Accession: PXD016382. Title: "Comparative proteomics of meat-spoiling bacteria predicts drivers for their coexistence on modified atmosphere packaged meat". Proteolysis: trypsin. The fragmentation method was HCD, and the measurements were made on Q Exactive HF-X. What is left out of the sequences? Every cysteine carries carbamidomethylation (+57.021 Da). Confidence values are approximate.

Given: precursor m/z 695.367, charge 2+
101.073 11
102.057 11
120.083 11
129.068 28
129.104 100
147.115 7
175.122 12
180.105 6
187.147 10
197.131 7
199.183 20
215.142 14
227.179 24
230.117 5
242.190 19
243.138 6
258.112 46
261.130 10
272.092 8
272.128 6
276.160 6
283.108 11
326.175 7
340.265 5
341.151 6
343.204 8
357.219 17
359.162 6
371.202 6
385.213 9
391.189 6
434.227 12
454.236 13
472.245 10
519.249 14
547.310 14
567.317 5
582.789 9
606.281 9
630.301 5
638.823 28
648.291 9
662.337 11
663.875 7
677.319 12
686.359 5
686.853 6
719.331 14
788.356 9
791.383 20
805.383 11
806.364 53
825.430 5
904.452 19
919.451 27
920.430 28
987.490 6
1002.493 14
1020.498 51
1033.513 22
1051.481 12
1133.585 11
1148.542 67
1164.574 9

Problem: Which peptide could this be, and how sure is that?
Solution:
- LKDLEEDIMQR: high, 99%

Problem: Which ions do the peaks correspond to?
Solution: 101.073: Q immonium | 102.057: E immonium | 175.122: y1 | 242.190: b2 | 357.219: b3 | 434.227: y3 | 547.310: y4 | 638.823: y10(2+) | 662.337: y5 | 686.359: p-H2O(2+) | 686.853: p-NH3(2+) | 791.383: y6 | 920.430: y7 | 1033.513: y8 | 1148.542: y9
Probable second peptide in the scan: GAEITISAEGADEK (2+, m/z 695.85): 129.068: b2 | 147.115: y1 | 258.112: b3 | 276.160: y2 | 391.189: y3 | 472.245: b5 | 519.249: y5 | 648.291: y6 | 719.331: y7 | 806.364: y8 | 919.451: y9 | 1020.498: y10 | 1133.585: y11